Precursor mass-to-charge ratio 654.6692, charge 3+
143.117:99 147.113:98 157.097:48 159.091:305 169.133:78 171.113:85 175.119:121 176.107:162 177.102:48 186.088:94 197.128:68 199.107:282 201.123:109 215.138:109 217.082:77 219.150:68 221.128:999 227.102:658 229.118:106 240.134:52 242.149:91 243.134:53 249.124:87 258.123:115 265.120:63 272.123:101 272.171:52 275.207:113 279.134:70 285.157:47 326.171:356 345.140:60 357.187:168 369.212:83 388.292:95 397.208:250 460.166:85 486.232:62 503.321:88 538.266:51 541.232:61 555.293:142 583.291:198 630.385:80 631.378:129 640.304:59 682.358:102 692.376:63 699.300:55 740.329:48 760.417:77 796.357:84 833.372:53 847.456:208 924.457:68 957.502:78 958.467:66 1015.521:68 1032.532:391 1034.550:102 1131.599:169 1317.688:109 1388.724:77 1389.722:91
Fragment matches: 147.113 (y_1+); 159.091 (immonium W); 221.128 (a_2+); 249.124 (b_2+); 275.207 (y_2+); 285.157 (VGQ internal); 326.171 (PEV internal); 345.140 (QSE internal); 388.292 (y_3+); 397.208 (PEVA internal); 460.166 (SEQD internal); 486.232 (EVAW internal); 503.321 (y_4+); 583.291 (PEVAW internal); 631.378 (y_5+); 682.358 (PEVAWV internal); 760.417 (y_6+); 847.456 (y_7+); 957.502 (y_8-H2O+); 1032.532 (y_9+); 1131.599 (y_10+); 1317.688 (y_11+); 1388.724 (y_12+); 1389.722 (y_12+ isotope)
Potential peptides:
  TFPEVAWVGQSEQDLKK: very high
Modified residues: none
Mass error: -1.9 ppm
Backbone bonds with an ion: 12 of 16
Species: Madurella mycetomatis

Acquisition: Organism of origin: Madurella mycetomatis. The sample: strain: MM55; material: mycelia; treatment: iron limitation; time: 7 days; medium: iron-deplete yeast nitrogen base with glucose and glutamine, pH 6.5; extract: SDS lysate, FASP tryptic digest. Proteolysis: trypsin. The spectra come from Q Exactive, and fragmentation was by HCD.